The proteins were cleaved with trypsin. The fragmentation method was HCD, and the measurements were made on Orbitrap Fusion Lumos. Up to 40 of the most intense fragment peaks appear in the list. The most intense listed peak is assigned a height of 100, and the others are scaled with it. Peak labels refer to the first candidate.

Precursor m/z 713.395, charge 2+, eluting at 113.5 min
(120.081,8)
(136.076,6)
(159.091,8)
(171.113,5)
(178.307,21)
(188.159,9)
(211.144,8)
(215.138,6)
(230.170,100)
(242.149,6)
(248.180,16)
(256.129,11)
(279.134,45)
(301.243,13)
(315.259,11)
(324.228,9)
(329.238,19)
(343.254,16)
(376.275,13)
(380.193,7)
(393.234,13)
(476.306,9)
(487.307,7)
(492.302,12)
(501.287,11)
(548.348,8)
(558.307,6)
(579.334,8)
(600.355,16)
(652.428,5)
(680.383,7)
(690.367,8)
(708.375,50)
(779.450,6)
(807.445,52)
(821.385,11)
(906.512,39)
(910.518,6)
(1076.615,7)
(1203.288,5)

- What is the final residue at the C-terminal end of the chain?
  Tyrosine, i.e. Y.

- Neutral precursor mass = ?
  That works out to 1424.775 Da: (m/z − 1.00728) × 2.

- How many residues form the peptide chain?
  It has 11 residues.

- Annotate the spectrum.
  279.13 y2 +PY | 393.23 b1 +[+229.1629]-Y | 492.30 b2 +V | 579.33 b3 +S | 708.38 b4 +E | 807.45 b5 +V | 906.51 b6 +V | 1076.62 b8 +IG | 690.37 b4-18 | 680.38 a4 | 779.45 a5 | 242.15 int(IGA) | 136.08 Imm-Y | 230.17 intact tag

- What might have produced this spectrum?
  [+229.1629]-YVSEVVIGAPY
Reliability: confident, 99%

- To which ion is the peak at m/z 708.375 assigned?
  The signal at m/z 708.375 is annotated b4: the first 4 residues (YVSE), charge 1+.

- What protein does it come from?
  Ethanolamine-phosphate cytidylyltransferase (Pcyt2, Q922E4), residues 298 to 308 (shared; other genes: 1).

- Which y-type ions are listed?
  y2.